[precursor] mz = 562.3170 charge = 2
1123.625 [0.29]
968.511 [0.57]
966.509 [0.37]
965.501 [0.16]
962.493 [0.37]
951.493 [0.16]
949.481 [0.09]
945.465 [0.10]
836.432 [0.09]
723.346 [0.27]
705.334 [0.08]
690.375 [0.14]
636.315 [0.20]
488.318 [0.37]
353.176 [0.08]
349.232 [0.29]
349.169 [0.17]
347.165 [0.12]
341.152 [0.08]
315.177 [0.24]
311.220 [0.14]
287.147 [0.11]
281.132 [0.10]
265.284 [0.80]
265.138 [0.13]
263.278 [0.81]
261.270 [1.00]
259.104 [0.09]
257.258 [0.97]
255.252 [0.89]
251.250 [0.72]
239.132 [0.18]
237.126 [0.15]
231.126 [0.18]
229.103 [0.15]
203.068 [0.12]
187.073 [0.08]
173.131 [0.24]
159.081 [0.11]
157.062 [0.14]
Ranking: {"(tmtpro)-ESDSILR": "90%"}
Share of listed intensity explained: 13%
Backbone bonds with an ion: 4 of 6
From protein: Aspartate aminotransferase (Got1, G3GZZ0)
Residues: 277-283
Observed mass: 1122.619 Da
Annotated peaks: 488.318 y4, 1123.625 precursor, 723.346 b4, 636.315 b3, 690.375 y6, 836.432 b5, 705.334 b4-H2O

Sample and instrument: Sample from Cricetulus griseus. The sample: run type: fraction series; strain: CHO-K1 GS; material: cells; extract: tryptic peptides, high pH reversed-phase fraction; fraction: fraction 1. Peptides were generated by digestion with trypsin. The instrument used was timsTOF Pro.